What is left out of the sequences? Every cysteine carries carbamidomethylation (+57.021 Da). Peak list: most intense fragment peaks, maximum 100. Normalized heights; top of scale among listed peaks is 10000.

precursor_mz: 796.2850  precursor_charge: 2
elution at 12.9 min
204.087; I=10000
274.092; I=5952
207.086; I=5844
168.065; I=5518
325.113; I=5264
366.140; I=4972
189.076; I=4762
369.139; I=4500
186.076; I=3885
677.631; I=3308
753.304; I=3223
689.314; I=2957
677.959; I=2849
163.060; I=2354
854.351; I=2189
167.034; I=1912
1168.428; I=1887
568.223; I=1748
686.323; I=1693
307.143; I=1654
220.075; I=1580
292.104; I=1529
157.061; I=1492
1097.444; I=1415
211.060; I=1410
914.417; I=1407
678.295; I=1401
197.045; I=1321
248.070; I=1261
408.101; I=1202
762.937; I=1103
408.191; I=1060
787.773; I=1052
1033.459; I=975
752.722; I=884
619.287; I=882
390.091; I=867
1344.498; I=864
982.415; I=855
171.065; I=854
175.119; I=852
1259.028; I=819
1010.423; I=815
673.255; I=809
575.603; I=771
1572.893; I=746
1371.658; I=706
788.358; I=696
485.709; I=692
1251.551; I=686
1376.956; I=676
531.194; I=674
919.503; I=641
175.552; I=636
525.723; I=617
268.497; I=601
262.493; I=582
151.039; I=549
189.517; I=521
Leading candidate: CSCSDQTGQCTCK
Chance of being right: 0.99
Next best: none in contention
Modified residues: only the fixed ones
Chemical formula: C56H94N20O26S4
Bonds covered: 9 of 12
Precursor neutral mass: 1590.555 Da
Identified fragments: 220.08 a2; 248.07 b2; 307.14 y2; 390.09 b3-18; 408.10 b3; 408.19 y3; 568.22 y4; 753.30 y6; 787.77 parent-17^2+; 854.35 y7; 982.42 y8; 1097.44 y9; 1344.50 y11

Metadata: The enzyme used for digestion was trypsin. These are HCD spectra.